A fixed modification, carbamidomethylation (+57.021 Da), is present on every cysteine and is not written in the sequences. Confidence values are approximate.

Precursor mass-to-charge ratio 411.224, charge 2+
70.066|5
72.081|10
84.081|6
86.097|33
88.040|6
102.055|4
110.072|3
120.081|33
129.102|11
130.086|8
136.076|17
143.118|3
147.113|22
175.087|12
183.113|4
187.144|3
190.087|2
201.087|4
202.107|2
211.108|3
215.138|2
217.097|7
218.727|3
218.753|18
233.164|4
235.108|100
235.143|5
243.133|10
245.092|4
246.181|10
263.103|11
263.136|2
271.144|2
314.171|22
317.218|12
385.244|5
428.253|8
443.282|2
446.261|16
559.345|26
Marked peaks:
y1 +K: 147.11
y2 +V: 246.18
y3 +A: 317.22
y4 +E: 446.26
y5 +L: 559.35
b2 +DF: 263.10
y1-H2O: 129.10
y1-NH3: 130.09
y4-H2O: 428.25
b2-H2O: 245.09
a1: 88.04
a2: 235.11
internal EA: 201.09
internal LE-CO: 215.14
internal LE: 243.13
internal LEA: 314.17
Imm-V: 72.08
Imm-K-NH3: 84.08
Imm-L/I: 86.10
Imm-E: 102.06
Imm-F: 120.08
Putative peptide: DFLEAVK (99%)
Elemental formula: C38H60N8O12 | Theoretical neutral mass: 820.4331 Da | Share of listed intensity explained: 78% | Bond coverage: 5 of 6 | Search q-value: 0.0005 | Protein match: 26S proteasome regulatory subunit 7 (Rpt1, Q7KMQ0) | Protein positions: 408-414 | Taxon: Drosophila melanogaster | Precursor neutral mass: 820.433 Da

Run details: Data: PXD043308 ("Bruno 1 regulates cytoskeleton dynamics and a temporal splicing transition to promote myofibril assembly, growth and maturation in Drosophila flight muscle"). The specimen is from Drosophila melanogaster. Recorded for this sample: material: flight muscle. enzyme=trypsin. Fragment spectra were generated by HCD and measured on Q Exactive HF.